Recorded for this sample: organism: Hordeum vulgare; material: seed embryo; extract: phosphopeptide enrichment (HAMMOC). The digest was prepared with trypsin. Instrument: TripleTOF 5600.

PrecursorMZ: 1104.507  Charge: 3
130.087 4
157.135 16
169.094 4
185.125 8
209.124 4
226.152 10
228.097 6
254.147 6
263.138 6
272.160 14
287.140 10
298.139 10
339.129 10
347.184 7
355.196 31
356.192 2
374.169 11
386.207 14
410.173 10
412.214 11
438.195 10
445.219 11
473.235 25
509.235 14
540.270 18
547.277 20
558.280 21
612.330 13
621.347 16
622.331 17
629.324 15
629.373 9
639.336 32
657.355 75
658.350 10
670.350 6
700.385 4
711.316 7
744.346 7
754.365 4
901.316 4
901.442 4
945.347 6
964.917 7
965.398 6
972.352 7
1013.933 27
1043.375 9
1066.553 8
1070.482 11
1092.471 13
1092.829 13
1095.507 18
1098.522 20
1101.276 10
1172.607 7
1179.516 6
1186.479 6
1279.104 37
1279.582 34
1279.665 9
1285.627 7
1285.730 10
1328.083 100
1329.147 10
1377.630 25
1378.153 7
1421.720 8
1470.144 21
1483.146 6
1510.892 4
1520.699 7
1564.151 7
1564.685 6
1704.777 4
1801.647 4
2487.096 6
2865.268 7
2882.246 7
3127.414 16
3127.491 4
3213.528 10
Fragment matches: y1-NH3+ 130.09 | a2+ 157.14 | b2+ 185.13 | b3-H2O+ 254.15 | b3+ 272.16 | PAE internal 298.14 | b4-H2O+ 355.20 | STGQ internal 374.17 | TGQV internal 386.21 | b5-H2O+ 412.21 | b6-H2O+ 540.27 | y5+ 547.28 | b6+ 558.28 | b7-H2O+ 639.34 | b7+ 657.36 | y18-H3PO4++ 964.92 | y17++ 965.40 | y8+ 972.35 | y18++ 1013.93 | y9+ 1043.38 | y19++ 1070.48 | parent-H2O+++ 1098.52 | b12+ 1172.61 | y21++ 1179.52 | y24-H3PO4++ 1279.10 | y24++ 1328.08 | y25++ 1377.63 | y27++ 1470.14 | b28++ 1483.15 | y28++ 1520.70 | y22+ 2487.10 | y26-NH3+ 2865.27 | y26+ 2882.25 | y29+ 3127.41
Best match: ALSTGQVPAEFALPKPDTNMAEAS(ph)EEAEAEK (confidence 55%); ALSTGQVPAEFALPKPDT(ph)NMAEASEEAEAEK (confidence 45%)
Measured neutral mass: 3310.499 Da